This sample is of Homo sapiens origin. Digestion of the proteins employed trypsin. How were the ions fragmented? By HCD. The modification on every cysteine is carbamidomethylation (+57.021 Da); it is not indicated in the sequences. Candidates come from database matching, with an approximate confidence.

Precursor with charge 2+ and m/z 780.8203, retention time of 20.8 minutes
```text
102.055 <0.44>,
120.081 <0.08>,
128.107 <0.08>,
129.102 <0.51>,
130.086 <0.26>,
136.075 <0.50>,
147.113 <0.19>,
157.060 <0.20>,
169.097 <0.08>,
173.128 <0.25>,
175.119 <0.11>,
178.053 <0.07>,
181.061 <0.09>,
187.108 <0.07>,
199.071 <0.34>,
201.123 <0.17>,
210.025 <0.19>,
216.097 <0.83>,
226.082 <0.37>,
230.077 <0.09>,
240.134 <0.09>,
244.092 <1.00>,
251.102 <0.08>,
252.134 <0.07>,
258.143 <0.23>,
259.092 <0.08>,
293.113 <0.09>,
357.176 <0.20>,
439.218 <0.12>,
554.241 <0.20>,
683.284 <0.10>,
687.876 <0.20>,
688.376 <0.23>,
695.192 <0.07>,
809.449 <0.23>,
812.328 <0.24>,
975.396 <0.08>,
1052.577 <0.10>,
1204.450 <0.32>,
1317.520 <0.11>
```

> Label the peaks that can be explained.
147.113 = y1; 439.218 = y3; 554.241 = y4; 683.284 = y5; 812.328 = y6; 975.396 = y7; 1204.450 = y9; 244.092 = b2; 357.176 = b3; 129.102 = y1-H2O; 130.086 = y1-NH3; 258.143 = y2-H2O; 226.082 = b2-H2O; 216.097 = a2; 230.077 = int(DN); 259.092 = int(EE); 293.113 = int(YE); 102.055 = imm E; 136.075 = imm Y

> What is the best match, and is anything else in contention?
NEIDNYEEDYQ(deam)K, 0.99